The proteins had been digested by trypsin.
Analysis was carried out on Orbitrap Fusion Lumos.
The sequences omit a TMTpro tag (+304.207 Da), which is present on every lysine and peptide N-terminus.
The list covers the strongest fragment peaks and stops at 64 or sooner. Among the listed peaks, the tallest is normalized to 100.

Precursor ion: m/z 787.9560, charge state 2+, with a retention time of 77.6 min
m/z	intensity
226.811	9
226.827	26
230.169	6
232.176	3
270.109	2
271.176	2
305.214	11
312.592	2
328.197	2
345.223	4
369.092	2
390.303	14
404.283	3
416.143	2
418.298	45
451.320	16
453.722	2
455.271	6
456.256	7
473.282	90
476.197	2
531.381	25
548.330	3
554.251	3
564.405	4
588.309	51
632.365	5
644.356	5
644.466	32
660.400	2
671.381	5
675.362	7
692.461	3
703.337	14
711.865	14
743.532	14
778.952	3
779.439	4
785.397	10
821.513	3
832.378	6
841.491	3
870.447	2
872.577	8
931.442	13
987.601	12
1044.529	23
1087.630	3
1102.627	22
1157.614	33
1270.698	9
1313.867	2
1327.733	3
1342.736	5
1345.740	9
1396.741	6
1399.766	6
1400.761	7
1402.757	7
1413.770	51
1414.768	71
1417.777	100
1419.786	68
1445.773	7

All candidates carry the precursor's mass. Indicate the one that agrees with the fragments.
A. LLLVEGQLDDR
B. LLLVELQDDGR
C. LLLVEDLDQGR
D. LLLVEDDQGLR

Option: D; peptide: LLLVEDDQGLR.

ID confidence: almost certain, 99%
Fragment matches: 345.223 = y_3 +GLR, 473.282 = y_4 +Q, 588.309 = y_5 +D, 703.337 = y_6 +D, 832.378 = y_7 +E, 931.442 = y_8 +V, 1044.529 = y_9 +L, 1157.614 = y_10 +L, 418.298 = b_1 +L, 531.381 = b_2 +L, 644.466 = b_3 +L, 743.532 = b_4 +V, 872.577 = b_5 +E, 987.601 = b_6 +D, 1102.627 = b_7 +D, 271.176 = y_2-NH3, 328.197 = y_3-NH3, 455.271 = y_4-H2O, 456.256 = y_4-NH3, 390.303 = a_1, 778.952 = prec-H2O^2+, 779.439 = prec-NH3^2+, 416.143 = DDQG internal, 305.214 = cleaved tag